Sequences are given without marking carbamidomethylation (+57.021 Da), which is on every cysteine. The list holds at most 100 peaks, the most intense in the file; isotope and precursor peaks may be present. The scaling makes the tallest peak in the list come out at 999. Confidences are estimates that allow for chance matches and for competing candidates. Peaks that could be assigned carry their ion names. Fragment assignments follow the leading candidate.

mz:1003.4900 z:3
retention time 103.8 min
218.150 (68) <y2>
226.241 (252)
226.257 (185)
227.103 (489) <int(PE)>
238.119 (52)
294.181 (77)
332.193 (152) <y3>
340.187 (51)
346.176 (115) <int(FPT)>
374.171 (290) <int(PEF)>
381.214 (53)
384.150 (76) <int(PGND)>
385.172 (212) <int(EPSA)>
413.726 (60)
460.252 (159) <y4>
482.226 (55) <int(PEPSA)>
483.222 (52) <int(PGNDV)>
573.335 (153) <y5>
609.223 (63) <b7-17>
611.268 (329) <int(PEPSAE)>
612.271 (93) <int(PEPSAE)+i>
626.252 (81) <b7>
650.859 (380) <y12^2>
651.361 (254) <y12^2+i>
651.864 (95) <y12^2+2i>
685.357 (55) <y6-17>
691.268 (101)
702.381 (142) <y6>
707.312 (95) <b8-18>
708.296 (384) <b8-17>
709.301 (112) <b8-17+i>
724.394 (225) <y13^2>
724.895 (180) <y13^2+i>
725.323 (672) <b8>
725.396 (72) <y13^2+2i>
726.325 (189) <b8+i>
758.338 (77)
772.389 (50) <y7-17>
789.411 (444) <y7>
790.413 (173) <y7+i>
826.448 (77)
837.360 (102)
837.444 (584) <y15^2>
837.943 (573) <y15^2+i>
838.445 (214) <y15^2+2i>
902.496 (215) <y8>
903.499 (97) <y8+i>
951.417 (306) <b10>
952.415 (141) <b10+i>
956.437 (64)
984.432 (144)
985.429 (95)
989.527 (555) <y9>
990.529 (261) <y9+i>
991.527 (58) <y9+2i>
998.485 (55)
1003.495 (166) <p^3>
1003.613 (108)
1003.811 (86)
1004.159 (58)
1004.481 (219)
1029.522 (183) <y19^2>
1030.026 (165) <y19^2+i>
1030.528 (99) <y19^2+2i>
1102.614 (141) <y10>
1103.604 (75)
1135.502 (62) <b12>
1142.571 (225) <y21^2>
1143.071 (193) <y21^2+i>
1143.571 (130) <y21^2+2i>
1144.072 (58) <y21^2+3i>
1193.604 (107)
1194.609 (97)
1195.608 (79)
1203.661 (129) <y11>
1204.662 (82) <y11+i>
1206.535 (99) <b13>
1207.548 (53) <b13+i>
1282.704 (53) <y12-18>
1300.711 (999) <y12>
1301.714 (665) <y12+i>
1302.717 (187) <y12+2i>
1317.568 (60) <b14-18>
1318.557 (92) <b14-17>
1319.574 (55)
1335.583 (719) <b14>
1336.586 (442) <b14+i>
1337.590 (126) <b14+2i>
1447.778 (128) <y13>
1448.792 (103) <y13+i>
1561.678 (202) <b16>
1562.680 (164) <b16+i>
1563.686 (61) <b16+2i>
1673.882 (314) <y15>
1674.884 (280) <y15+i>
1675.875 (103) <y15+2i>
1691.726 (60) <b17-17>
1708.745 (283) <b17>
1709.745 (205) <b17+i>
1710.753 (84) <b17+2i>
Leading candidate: NAGPGNDVPEPSAEPEFPTLSLSEIQNAK
Confidence: almost certain, 99%
Other possibilities: nothing close
Elemental formula: C130H202N34O48 | Calculated mass: 3007.4411 Da | Precursor error: +2.4 ppm | Share of listed intensity explained: 87% | Bond coverage: 18 of 28

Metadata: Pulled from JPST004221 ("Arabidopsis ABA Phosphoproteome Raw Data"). Taxonomy: Arabidopsis thaliana. Conditions of this sample: strain: Col-0; genotype: wild type; material: shoot; treatment: abscisic acid (ABA); dose: 50 µM; time: 90 min; extract: phosphopeptide enrichment (HAMMOC). Protease for the digest: trypsin. Instrument and fragmentation method: Q Exactive, HCD.